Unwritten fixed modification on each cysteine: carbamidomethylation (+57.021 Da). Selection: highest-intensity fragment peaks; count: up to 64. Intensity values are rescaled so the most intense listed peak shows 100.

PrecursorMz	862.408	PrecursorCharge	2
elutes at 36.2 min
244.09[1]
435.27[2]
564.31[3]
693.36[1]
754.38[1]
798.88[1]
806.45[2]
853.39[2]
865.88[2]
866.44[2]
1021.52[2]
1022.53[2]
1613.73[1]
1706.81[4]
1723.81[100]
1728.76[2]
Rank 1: ESQDDKSQIEEFIR (good)
Mods: none
Calculated mass: 1722.8061 Da
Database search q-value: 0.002
From protein: 4-hydroxyphenylpyruvate dioxygenase (CCNA_02616, A0A0H3CB33)
Taxon: Caulobacter vibrioides
Measured neutral mass: 1722.801 Da
Termini: one end was not made by the enzyme
Fragment assignments:
244.09[1] ?
435.27[2] y3
564.31[3] y4
693.36[1] y5
754.38[1] y12^2
798.88[1] ?
806.45[2] y6
853.39[2] precursor-H2O^2
865.88[2] ?
866.44[2] ?
1021.52[2] y8
1022.53[2] y8 13C
1613.73[1] ?
1706.81[4] ?
1723.81[100] precursor
1728.76[2] ?

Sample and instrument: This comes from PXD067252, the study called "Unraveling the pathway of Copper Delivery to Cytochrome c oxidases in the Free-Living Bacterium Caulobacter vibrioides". The material is from Caulobacter vibrioides NA1000. Sample details: strain: NA1000; material: whole cells. Peptides were generated by digestion with trypsin. For these measurements the instrument was timsTOF Pro.